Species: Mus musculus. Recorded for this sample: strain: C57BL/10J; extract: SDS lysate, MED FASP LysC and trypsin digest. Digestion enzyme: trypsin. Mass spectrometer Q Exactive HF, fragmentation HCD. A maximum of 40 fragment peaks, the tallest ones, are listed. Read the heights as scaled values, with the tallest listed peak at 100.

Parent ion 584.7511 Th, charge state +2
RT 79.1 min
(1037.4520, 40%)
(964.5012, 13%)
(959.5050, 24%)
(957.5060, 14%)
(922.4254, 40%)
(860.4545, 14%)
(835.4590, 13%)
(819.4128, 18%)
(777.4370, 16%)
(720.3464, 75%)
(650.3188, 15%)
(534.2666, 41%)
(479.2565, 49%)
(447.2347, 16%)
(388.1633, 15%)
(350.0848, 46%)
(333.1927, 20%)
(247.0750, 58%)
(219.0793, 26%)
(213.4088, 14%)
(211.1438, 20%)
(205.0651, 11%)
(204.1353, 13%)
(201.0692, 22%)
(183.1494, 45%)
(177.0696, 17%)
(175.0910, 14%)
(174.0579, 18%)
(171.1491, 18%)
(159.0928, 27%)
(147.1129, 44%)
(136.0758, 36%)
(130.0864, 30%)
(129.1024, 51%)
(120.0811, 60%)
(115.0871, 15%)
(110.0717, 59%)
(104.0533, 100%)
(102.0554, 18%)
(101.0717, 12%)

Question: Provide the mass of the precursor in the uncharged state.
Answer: 1167.488 Da, found by subtracting 1.00728 from the m/z and multiplying the difference by 2.

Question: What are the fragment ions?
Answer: 147.1129 y1 +K; 333.1927 y2 +W; 447.2347 y3 +N; 534.2666 y4 +S; 720.3464 y5 +W; 819.4128 y6 +V; 922.4254 y7 +C; 1037.4520 y8 +D; 247.0750 b2 +MD; 350.0848 b3 +C; 129.1024 y1-H2O; 130.0864 y1-NH3; 219.0793 a2; 388.1633 int(WSN); 104.0533 M immonium; 159.0928 W immonium

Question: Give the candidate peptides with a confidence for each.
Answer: MDCVWSNWK
Posterior probability: 0.99

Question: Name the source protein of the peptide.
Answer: Reticulon (Rtn1, A3QM89), residues 55 to 63.

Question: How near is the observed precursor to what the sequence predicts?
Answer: Using the theoretical m/z of 584.7493, one obtains an error of +3.0 ppm.